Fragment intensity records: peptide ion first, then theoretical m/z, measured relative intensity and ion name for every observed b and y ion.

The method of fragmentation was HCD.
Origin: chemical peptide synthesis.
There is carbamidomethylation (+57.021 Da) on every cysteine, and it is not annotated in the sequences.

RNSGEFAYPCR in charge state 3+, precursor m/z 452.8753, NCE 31
    (175.119 18) = y1
    (216.605 16) = y3 2+
    (271.151 2) = b2
    (298.136 8) = y4 2+
    (335.150 6) = y2
    (346.162 2) = b6 2+
    (358.183 2) = b3
    (381.680 2) = b7 2+
    (415.205 6) = b4
    (432.202 100) = y3
    (544.247 54) = b5
    (595.266 36) = y4
    (666.303 18) = y5
    (691.316 37) = b6
    (762.353 39) = b7
    (813.371 4) = y6
    (925.416 2) = b8

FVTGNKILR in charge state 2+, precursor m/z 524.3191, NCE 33
    (175.119 7) = y1
    (247.144 14) = b2
    (288.203 4) = y2
    (322.216 2) = y5 2+
    (348.192 2) = b3
    (350.727 4) = y6 2+
    (401.251 32) = y7 2+
    (450.785 11) = y8 2+
    (529.382 5) = y4
    (643.425 5) = y5
    (647.351 1) = b6
    (700.446 23) = y6
    (760.435 1) = b7
    (801.494 100) = y7
    (873.519 1) = b8
    (900.562 7) = y8

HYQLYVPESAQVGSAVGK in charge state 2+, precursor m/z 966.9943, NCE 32
    (204.134 20) = y2
    (301.130 63) = b2
    (303.203 17) = y3
    (374.240 9) = y4
    (429.188 19) = b3
    (461.272 6) = y5
    (518.293 26) = y6
    (542.272 27) = b4
    (617.362 17) = y7
    (705.336 31) = b5
    (708.351 5) = b12 2+
    (804.404 65) = b6
    (903.489 9) = y10
    (1129.585 100) = y12
    (1228.653 21) = y13
    (1316.627 6) = b11
    (1391.717 15) = y14
    (1504.801 8) = y15
    (1632.859 5) = y16

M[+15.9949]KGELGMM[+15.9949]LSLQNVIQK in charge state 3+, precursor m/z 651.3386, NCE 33
    (147.113 82) = y1
    (167.083 8) = b3 2+
    (244.166 36) = y4 2+
    (275.171 42) = y2
    (276.138 8) = b2
    (382.177 25) = b7 2+
    (388.255 52) = y3
    (455.695 24) = b8 2+
    (462.202 12) = b4
    (487.324 20) = y4
    (601.367 47) = y5
    (632.307 52) = b6
    (729.425 65) = y6
    (763.348 97) = b7
    (842.509 64) = y7
    (910.383 41) = b8
    (929.541 100) = y8
    (1042.625 38) = y9

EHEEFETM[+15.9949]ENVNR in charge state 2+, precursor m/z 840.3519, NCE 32
    (175.119 9) = y1
    (267.109 100) = b2
    (289.162 12) = y2
    (388.230 6) = y3
    (396.151 49) = b3
    (502.273 16) = y4
    (525.194 20) = b4
    (525.198 20) = b8 2+
    (631.316 11) = y5
    (672.262 11) = b5
    (775.831 14) = y12 2+
    (778.351 8) = y6
    (801.305 8) = b6
    (879.399 24) = y7
    (902.353 2) = b7
    (1008.441 22) = y8
    (1049.388 1) = b8
    (1155.510 26) = y9
    (1284.552 22) = y10
    (1292.474 1) = b10
    (1413.595 30) = y11

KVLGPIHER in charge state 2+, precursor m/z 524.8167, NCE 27
    (175.119 21) = y1
    (228.171 12) = b2
    (326.182 11) = y5 2+
    (341.255 12) = b3
    (411.235 22) = y7 2+
    (651.357 21) = y5
    (708.379 58) = y6
    (821.463 100) = y7
    (920.531 37) = y8

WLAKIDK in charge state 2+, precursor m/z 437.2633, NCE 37
    (147.113 53) = y1
    (262.140 100) = y2
    (287.682 1) = y5 2+
    (300.171 14) = b2
    (344.224 2) = y6 2+
    (371.208 4) = b3
    (375.224 94) = y3
    (499.303 3) = b4
    (503.319 24) = y4
    (574.356 66) = y5
    (612.387 2) = b5
    (687.440 36) = y6
    (727.414 1) = b6

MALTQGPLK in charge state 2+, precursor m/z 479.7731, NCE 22
    (147.113 7) = y1
    (203.085 65) = b2
    (316.169 16) = b3
    (357.250 3) = y3
    (378.734 23) = y7 2+
    (414.271 11) = y4
    (542.330 14) = y5
    (545.275 2) = b5
    (643.377 51) = y6
    (756.461 100) = y7
    (812.433 3) = b8
    (827.499 49) = y8

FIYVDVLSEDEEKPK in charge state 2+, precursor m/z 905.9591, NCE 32
    (147.113 4) = y1
    (244.166 37) = y2
    (261.160 100) = b2
    (372.261 20) = y3
    (424.223 70) = b3
    (501.303 14) = y4
    (523.292 7) = b4
    (537.769 4) = y9 2+
    (587.304 2) = y10 2+
    (630.346 14) = y5
    (638.318 26) = b5
    (644.817 8) = y11 2+
    (694.351 9) = y12 2+
    (737.387 17) = b6
    (745.373 13) = y6
    (775.883 26) = y13 2+
    (832.425 4) = y14 2+
    (850.471 3) = b7
    (874.415 15) = y7
    (961.447 81) = y8
    (1074.531 73) = y9
    (1173.600 31) = y10
    (1288.627 81) = y11
    (1387.695 37) = y12
    (1550.758 37) = y13